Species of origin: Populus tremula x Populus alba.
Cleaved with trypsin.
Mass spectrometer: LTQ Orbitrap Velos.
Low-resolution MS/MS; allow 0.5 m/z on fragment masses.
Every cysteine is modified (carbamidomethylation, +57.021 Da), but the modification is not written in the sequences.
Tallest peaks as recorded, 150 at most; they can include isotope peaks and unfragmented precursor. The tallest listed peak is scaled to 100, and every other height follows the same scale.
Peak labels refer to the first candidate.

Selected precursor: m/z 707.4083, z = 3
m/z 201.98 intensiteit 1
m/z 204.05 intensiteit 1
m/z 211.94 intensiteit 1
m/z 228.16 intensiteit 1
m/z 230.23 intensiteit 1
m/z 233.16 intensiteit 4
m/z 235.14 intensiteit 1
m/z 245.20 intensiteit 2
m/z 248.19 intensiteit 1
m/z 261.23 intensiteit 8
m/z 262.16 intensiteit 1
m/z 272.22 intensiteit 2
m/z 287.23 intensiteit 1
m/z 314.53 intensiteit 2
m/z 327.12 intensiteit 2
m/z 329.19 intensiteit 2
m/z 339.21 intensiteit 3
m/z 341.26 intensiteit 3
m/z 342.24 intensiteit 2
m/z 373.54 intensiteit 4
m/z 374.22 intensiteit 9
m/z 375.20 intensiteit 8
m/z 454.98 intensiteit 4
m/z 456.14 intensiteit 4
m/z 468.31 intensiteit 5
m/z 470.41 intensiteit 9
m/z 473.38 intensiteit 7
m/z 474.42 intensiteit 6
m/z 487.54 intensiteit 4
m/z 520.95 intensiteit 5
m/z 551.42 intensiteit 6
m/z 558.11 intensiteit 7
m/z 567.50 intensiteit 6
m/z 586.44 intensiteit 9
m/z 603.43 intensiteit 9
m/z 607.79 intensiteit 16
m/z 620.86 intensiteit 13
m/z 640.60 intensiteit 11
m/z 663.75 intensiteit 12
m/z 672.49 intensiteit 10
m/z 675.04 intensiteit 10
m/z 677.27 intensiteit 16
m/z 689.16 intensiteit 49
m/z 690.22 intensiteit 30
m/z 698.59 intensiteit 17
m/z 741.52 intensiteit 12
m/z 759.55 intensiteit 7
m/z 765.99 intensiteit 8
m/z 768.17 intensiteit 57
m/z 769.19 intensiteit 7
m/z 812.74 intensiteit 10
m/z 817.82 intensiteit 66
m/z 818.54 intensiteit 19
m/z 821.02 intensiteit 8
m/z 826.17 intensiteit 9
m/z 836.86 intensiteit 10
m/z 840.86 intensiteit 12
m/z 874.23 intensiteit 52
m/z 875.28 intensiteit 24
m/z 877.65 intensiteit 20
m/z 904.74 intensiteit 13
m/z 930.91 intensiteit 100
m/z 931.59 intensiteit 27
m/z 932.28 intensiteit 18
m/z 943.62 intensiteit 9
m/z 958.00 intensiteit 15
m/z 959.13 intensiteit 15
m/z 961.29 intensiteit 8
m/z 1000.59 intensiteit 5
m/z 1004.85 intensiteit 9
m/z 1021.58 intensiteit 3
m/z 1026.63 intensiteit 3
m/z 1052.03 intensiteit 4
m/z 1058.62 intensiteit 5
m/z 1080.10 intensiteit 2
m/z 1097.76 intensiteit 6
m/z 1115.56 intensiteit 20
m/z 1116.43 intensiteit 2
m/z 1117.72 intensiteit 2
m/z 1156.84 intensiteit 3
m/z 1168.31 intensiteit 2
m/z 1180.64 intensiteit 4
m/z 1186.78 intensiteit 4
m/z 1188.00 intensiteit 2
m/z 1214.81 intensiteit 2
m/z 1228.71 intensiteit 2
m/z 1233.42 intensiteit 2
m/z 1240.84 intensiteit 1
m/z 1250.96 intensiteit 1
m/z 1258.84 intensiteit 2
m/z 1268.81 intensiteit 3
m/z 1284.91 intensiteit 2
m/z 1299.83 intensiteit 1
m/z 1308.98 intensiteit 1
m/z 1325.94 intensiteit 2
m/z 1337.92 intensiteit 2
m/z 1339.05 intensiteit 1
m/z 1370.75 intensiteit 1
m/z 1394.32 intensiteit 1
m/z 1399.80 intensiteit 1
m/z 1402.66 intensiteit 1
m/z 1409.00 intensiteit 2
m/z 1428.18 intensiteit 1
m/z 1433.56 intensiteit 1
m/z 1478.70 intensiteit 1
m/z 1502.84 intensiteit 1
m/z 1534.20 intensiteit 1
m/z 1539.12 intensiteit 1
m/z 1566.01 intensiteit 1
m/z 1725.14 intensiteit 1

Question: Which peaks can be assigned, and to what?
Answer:
a2	233.16
b2	261.23
b3	374.22
y4	470.41
b4	487.54
y5-18	551.42
b5	586.44
y17(3+)	620.86
y6	640.60
a6	672.49
y14(2+)	768.17
y15(2+)	817.82
y8-18	818.54
b15(2+)	826.17
y16(2+)	874.23
y17(2+)	930.91
b11	1284.91

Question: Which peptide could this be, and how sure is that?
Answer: {"IFLLVNPEDDKPVAVVVPR": "99%"}

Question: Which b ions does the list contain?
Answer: b2, b3, b4, b5, b11 and b15.